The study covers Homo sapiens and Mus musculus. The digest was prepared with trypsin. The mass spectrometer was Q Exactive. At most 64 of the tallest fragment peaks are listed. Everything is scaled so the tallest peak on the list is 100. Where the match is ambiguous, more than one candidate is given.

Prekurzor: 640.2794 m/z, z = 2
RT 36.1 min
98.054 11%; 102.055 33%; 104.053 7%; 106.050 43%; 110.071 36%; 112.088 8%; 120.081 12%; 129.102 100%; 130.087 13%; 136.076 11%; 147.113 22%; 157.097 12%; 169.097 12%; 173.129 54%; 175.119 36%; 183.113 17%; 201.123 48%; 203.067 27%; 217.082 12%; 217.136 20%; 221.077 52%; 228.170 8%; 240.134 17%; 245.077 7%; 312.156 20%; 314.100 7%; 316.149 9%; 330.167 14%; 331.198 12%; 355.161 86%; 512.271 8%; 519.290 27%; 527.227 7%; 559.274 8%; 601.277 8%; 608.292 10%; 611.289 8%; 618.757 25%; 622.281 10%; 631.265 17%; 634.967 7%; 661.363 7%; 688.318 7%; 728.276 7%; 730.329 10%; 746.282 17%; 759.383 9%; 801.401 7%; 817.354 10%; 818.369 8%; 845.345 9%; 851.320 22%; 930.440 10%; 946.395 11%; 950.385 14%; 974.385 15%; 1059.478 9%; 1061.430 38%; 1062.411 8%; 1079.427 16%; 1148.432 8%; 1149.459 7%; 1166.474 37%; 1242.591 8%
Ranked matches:
1) ISEVKDEEEDS: confident
Modifications: none; Molecular formula: C51H82N12O26; Theoretical neutral mass: 1278.5463 Da; Matched intensity: 42%; Bond coverage: 8 of 10; Protein's organism: Homo sapiens; Order taken from the database: K5-E7
Explained peaks: 173.129 [a2], 221.077 [y2], 201.123 [b2], 106.050 [y1], 1061.430 [y9-H2O], 1166.474 [y10], 102.055 [imm. E], 203.067 [y2-H2O], 851.320 [y7], 312.156 [b3-H2O], 631.265 [precursor-H2O++], 183.113 [b2-H2O], 1079.427 [y9], 330.167 [b3], 950.385 [y8], 930.440 [b8], 316.149 [internal SEV], 1059.478 [b9], 1062.411 [y9-NH3], 1149.459 [y10-NH3], 801.401 [b7]